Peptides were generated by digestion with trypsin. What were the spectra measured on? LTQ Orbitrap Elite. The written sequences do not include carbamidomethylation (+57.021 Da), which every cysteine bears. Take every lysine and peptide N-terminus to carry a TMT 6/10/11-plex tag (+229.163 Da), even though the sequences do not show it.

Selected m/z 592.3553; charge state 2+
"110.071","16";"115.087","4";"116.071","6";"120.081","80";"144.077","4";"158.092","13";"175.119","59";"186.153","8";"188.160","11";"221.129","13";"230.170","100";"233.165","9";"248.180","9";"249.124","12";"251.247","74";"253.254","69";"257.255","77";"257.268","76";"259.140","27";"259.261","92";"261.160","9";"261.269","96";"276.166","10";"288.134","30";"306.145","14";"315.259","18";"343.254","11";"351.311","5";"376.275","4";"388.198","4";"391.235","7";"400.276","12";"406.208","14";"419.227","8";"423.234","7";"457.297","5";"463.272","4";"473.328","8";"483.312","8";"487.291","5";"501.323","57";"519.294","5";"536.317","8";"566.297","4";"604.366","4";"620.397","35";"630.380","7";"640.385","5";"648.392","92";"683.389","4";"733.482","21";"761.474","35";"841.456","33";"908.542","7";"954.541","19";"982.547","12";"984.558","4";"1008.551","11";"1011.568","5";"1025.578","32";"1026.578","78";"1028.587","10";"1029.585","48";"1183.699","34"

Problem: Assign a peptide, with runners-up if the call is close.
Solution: LGTFLFTR, probability 99%

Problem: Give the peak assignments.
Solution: 175.119 (y1), 276.166 (y2), 423.234 (y3), 536.317 (y4), 683.389 (y5), 841.456 (y7), 343.254 (b1), 400.276 (b2), 501.323 (b3), 648.392 (b4), 761.474 (b5), 908.542 (b6), 158.092 (y1-NH3), 259.140 (y2-NH3), 406.208 (y3-NH3), 519.294 (y4-NH3), 483.312 (b3-H2O), 630.380 (b4-H2O), 315.259 (a1), 473.328 (a3), 620.397 (a4), 733.482 (a5), 1183.699 (prec), 288.134 (internal-GTF-H2O), 306.145 (internal-GTF), 419.227 (internal-GTFL), 120.081 (immonium F), 230.170 (cleaved tag)

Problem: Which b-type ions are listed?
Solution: b1, b2, b3, b4, b5 and b6.

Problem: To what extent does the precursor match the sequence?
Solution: Error in ppm: -0.3 (calculated m/z 592.3555).

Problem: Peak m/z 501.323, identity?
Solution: The signal at m/z 501.323 is annotated b3: the first 3 residues (LGT), charge 1+.

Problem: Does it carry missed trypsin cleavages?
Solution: No missed sites.